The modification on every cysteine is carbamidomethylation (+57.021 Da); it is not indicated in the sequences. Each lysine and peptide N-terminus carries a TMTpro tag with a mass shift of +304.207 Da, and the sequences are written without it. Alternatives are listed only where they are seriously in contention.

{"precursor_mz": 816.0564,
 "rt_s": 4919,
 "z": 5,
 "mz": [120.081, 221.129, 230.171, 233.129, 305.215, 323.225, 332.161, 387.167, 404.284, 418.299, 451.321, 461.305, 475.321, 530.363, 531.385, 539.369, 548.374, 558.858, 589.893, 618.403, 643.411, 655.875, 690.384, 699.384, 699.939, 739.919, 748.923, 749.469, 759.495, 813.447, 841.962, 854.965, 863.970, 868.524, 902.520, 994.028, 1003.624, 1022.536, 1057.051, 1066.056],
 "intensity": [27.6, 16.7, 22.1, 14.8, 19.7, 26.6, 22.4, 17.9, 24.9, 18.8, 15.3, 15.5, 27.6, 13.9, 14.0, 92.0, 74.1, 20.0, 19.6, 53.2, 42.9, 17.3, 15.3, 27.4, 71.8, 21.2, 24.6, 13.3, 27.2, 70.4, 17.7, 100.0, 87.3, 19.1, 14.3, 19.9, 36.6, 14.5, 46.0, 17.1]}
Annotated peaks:
120.081 F immonium
305.215 intact tag
418.299 b1
451.321 y1
530.363 y2-H2O
531.385 b2
539.369 y4(2+)
548.374 y2
589.893 y5(2+)
618.403 y6(2+)
655.875 b9(2+)
690.384 b10-H2O(2+)
699.384 b10(2+)
699.939 y7(2+)
739.919 b11-H2O(2+)
748.923 b11(2+)
749.469 y8(2+)
759.495 b4
813.447 b12(2+)
854.965 b13-H2O(2+)
863.970 b13(2+)
994.028 b15(2+)
1022.536 b16(2+)
1057.051 b17-H2O(2+)
1066.056 b17(2+)
Top candidate: ILLDQGQTHSVETPYGSVTFTVYGTPKPK
Match confidence: near certain
Molecular formula: C168[13C]21H298N38[15N]6O54 | Precursor mass error: +0.1 ppm | Explained intensity: 73% | Cleavages seen: 18 of 28 | Order not fixed by the main ion series: L3-D4, Q5-H9, P14-Y15, V18-T21, P26-K27

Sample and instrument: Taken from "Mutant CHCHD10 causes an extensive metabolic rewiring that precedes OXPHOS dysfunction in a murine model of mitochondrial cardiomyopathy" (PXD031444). Taxon: Mus musculus. The sample: material: heart. Cleaved with trypsin. Peptides were fragmented with HCD and the spectra were recorded on Orbitrap Fusion Lumos.